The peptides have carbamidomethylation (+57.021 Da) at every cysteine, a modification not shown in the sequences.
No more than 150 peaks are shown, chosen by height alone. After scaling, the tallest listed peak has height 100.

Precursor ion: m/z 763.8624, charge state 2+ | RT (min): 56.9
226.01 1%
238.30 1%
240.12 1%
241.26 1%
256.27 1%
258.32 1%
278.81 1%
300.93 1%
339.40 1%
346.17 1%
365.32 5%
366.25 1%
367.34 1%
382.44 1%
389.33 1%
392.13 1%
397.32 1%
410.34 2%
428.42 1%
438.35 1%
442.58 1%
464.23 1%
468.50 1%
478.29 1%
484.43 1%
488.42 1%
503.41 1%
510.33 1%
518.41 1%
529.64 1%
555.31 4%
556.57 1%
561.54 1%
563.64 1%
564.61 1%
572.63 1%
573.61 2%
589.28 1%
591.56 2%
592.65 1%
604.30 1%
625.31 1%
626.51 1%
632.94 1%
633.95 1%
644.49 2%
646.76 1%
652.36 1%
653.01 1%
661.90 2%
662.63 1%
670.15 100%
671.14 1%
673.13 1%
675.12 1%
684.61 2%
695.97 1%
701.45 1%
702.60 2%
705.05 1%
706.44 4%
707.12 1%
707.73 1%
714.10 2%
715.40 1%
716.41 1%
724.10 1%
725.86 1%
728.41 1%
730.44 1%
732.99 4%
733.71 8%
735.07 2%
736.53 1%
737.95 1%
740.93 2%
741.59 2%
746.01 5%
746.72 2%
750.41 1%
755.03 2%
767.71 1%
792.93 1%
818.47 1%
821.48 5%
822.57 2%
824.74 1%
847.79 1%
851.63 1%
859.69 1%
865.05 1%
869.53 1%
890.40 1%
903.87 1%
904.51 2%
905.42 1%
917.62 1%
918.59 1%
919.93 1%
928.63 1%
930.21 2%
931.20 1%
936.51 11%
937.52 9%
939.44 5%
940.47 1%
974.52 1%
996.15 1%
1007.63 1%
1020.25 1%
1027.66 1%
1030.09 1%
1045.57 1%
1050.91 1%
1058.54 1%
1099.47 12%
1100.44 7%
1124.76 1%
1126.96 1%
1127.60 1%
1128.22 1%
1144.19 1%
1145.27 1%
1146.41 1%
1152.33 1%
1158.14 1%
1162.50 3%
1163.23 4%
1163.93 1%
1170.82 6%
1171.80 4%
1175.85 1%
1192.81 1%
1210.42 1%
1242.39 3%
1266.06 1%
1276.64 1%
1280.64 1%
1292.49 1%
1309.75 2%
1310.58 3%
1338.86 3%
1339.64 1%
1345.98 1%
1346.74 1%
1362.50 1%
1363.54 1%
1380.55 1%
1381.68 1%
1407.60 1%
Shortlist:
1. TSPAAYDDNNIFAK | 99%
Modifications: none
Monoisotopic mass: 1525.7049 Da
Error: +3.5 ppm
Intensity explained: 51%
Cleavages seen: 5 of 13
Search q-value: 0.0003
Observed mass: 1525.710 Da
Order not fixed by the main ion series: T1-S2, P3-A4, D7-I11, F12-K14
Annotation: [(365.32, "y3"), (936.51, "y8"), (1099.47, "y9"), (1170.82, "y10"), (1338.86, "y12"), (670.15, "y12^2"), (1162.50, "b11"), (410.34, "b5-H2O"), (366.25, "y3 isotope"), (937.52, "y8 isotope"), (1100.44, "y9 isotope"), (1171.80, "y10 isotope")]

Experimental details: Proteolytic enzyme: trypsin. The spectra come from LTQ Orbitrap, and fragmentation was by CID. Expect fragment mass errors of up to 0.5 m/z.